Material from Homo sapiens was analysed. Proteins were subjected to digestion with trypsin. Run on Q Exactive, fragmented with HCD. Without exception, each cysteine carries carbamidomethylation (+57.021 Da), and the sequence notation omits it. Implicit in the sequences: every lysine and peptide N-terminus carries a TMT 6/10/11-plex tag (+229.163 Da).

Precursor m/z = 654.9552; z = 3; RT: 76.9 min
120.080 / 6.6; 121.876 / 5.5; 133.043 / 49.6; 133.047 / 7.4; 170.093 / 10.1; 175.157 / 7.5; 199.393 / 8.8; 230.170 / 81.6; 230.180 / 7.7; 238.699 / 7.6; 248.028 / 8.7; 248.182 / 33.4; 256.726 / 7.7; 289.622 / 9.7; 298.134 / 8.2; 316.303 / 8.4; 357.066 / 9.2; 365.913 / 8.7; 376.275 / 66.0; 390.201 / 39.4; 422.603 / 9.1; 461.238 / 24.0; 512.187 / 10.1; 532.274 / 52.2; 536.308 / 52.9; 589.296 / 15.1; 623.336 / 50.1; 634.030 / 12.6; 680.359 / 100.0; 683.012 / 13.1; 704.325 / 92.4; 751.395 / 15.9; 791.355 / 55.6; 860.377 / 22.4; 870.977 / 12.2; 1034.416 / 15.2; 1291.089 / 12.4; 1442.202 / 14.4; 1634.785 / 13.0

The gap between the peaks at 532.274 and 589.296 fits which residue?
The observed gap, 57.022, agrees with the residue mass of glycine (G), 57.021.

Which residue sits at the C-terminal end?
Lysine, written K.

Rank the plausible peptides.
CAAGDSCTCAGSCK (firm)

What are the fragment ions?
* 376.275 = y1
* 536.308 = y2
* 623.336 = y3
* 680.359 = y4
* 751.395 = y5
* 390.201 = b1
* 461.238 = b2
* 532.274 = b3
* 589.296 = b4
* 704.325 = b5
* 791.355 = b6
* 1034.416 = b8-H2O
* 133.043 = Imm-C(cam)
* 230.170 = tag ion

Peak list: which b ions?
b1, b2, b3, b4, b5 and b6.